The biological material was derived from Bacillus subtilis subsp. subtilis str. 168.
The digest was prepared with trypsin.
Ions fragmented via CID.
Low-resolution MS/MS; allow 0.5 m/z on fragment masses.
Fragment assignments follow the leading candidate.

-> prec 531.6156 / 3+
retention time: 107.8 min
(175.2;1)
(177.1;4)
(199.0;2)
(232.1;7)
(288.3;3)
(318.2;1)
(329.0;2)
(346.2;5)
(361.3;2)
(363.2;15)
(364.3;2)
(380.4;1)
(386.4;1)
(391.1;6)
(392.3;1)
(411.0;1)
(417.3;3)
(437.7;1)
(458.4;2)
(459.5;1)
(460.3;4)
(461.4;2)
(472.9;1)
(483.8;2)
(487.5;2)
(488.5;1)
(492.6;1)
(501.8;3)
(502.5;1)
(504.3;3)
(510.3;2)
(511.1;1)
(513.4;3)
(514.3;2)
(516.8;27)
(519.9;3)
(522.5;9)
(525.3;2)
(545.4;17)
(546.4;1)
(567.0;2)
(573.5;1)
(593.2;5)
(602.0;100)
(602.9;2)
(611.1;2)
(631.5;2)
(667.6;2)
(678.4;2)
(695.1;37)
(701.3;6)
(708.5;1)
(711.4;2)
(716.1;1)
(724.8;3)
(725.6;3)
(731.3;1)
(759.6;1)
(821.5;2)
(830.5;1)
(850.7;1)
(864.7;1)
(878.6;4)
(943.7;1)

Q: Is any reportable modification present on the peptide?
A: Yes; carbamidomethylation on the N-terminus.

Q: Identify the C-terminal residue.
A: Lysine, i.e. K.

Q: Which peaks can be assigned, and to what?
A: 177.1 = a1, 363.2 = a2, 391.1 = b2, 392.3 = b2 iso1, 501.8 = y8++, 504.3 = b3, 545.4 = y9++, 602.0 = y10++, 695.1 = y11++, 701.3 = b5-H2O

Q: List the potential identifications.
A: (cam)-FWLSQDKEELLK, high, 85% / other, very low, 15%

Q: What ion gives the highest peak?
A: m/z 602.0 corresponds to y10++, i.e. the last 10 residues (LSQDKEELLK), charge 2+.